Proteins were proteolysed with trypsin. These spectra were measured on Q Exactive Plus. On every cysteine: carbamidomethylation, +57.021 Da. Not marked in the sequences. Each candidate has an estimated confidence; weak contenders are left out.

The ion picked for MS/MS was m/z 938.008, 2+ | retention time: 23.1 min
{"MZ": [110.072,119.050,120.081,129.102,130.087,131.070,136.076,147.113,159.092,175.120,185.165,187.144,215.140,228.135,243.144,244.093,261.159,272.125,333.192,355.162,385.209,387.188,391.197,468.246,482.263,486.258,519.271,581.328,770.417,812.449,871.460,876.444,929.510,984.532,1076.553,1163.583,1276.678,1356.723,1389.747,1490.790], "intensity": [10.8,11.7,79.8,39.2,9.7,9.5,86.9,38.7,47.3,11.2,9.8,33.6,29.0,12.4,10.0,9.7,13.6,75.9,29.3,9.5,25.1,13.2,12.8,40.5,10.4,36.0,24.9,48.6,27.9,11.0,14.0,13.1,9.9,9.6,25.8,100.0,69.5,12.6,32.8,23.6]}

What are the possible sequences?
GDVLTLLSSINKDWWK
Confidence: 99%

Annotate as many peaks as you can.
m/z 129.102: y1-H2O
m/z 130.087: y1-NH3
m/z 147.113: y1
m/z 159.092: immonium W
m/z 187.144: int LT-CO
m/z 215.140: int LT
m/z 228.135: int IN
m/z 243.144: int NK
m/z 272.125: b3
m/z 333.192: y2
m/z 385.209: b4
m/z 468.246: b5-H2O
m/z 486.258: b5
m/z 519.271: y3
m/z 581.328: b6-H2O
m/z 876.444: y6
m/z 1076.553: y8
m/z 1163.583: y9
m/z 1276.678: y10
m/z 1356.723: b13
m/z 1389.747: y11
m/z 1490.790: y12

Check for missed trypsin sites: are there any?
1: after K12.

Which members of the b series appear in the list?
b3, b4, b5 and b13.

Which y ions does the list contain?
y1, y2, y3, y6, y8, y9, y10, y11 and y12.

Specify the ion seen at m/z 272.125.
Ion b3 is the peak at m/z 272.125: the first 3 residues (GDV), charge 1+.